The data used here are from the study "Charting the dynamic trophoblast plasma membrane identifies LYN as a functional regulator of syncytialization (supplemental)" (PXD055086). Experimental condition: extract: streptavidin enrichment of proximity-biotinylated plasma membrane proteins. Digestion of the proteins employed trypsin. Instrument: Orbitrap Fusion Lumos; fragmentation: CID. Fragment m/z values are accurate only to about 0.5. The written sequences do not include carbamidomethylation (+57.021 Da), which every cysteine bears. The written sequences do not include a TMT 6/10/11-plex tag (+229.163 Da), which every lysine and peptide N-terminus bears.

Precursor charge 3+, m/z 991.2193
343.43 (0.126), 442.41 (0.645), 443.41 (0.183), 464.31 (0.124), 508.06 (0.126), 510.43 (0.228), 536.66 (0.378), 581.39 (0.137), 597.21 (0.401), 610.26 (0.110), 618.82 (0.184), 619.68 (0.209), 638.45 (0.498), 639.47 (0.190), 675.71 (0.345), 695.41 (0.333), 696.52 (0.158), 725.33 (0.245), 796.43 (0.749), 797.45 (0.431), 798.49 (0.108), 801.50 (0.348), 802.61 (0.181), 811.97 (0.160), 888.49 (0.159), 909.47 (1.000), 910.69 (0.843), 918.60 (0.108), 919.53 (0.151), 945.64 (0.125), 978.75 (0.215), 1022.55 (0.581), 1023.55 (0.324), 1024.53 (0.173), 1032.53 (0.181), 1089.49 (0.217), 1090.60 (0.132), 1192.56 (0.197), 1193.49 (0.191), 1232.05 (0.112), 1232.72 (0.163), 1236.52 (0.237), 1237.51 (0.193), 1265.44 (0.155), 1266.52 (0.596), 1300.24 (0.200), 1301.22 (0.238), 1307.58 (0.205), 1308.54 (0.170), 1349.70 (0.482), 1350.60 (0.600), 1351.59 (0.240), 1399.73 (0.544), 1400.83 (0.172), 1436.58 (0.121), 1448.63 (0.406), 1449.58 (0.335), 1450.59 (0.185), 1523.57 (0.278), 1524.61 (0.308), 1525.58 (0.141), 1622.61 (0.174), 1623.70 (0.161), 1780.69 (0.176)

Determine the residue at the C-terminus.
That is arginine (R).

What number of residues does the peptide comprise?
The peptide has 26 residues.

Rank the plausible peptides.
LVPVYSGSGFIVSEDGLIITNAHVVR (very high, 99%)

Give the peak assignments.
510.43 (y4); 581.39 (y5 +A); 695.41 (y6 +N); 796.43 (y7 +T); 909.47 (y8 +I); 1022.55 (y9 +I); 1192.56 (y11 +GL); 1307.58 (y12 +D); 1436.58 (y13 +E); 1523.57 (y14 +S); 1622.61 (y15 +V); 1265.44 (y24++); 343.43 (b1 +L); 442.41 (b2 +V); 638.45 (b4 +PV); 801.50 (b5 +Y); 888.49 (b6 +S); 945.64 (b7 +G); 1032.53 (b8 +S); 1089.49 (b9 +G); 1236.52 (b10 +F); 618.82 (b10++); 1448.63 (b12 +IV); 1232.05 (b22++); 1300.24 (b23++ +H); 1399.73 (b25++ +VV); 811.97 (y15++ or y23+++); 1349.70 (b11 or b24++); 443.41 (b2 isotope); 639.47 (b4 isotope); 696.52 (y6 isotope); 797.45 (y7 isotope); 802.61 (b5 isotope); 1023.55 (y9 isotope); 1090.60 (b9 isotope); 1237.51 (b10 isotope); 1308.54 (y12 isotope); 1449.58 (b12 isotope); 1524.61 (y14 isotope); 1623.70 (y15 isotope)

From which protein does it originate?
Serine protease HTRA4 (HTRA4, P83105), residues 196 to 221.

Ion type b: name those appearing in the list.
b1, b2, b4, b5, b6, b7, b8, b9, b10, b12, b22, b23 and b25.

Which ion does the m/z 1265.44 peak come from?
m/z 1265.44 is identified as y24++, representing the last 24 residues (PVYSGSGFIVSEDGLIITNAHVVR), charge 2+.